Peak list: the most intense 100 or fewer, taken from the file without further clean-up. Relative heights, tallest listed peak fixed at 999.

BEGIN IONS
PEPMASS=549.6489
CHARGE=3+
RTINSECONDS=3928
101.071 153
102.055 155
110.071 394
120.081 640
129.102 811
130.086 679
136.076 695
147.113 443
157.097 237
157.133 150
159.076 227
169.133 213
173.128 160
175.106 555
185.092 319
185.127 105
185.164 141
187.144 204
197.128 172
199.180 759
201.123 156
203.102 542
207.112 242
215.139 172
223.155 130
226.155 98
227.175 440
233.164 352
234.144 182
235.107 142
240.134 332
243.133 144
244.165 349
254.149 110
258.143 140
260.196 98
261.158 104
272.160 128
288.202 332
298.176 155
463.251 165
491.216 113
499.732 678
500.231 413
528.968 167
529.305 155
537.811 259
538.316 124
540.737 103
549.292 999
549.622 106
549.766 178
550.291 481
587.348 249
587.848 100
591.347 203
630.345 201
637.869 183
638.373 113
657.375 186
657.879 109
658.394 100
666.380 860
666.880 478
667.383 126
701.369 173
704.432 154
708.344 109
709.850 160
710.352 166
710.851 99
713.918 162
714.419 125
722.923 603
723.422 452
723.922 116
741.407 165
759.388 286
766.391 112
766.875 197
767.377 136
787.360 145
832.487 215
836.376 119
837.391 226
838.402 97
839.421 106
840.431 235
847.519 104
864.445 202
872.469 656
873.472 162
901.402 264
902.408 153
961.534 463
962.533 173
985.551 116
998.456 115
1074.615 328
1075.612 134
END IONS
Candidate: TTLGTVIEQIKTQSK (0.99)
Elemental formula: C71H127N19O25
Theoretical neutral mass: 1645.9251 Da
Mass error: -0.1 ppm
Matched intensity: 42%
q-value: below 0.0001
Order not fixed by the main ion series: T12-Q13
Fragment annotation:
ion	m/z
imm Q	101.071
imm E	102.055
y1-H2O	129.102
y1-NH3	130.086
y1	147.113
a2	175.106
b2-H2O	185.092
b2	203.102
y2	234.144
GTV-H2O internal	240.134
TLG-H2O internal	254.149
GTV internal	258.143
TLG internal	272.160
b3-H2O	298.176
y4	463.251
y9 2+	537.811
y9 2+ 13C	538.316
y10 2+	587.348
y10 2+ 13C	587.848
y5	591.347
y11 2+	637.869
y11 2+ 13C	638.373
y12-H2O 2+	657.375
y12-H2O 2+ 13C	657.879
y12 2+	666.380
y12 2+ 13C	666.880
y12 2+ 13C2	667.383
y6	704.432
y13-H2O 2+	713.918
y13-H2O 2+ 13C	714.419
y13 2+	722.923
y13 2+ 13C	723.422
y13 2+ 13C2	723.922
y7	832.487
y8	961.534
y8 13C	962.533
y9	1074.615
y9 13C	1075.612

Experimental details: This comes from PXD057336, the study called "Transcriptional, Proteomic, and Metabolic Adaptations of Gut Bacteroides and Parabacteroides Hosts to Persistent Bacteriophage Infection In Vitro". Digestion: trypsin. MS/MS on Orbitrap Exploris 480, fragmentation by HCD.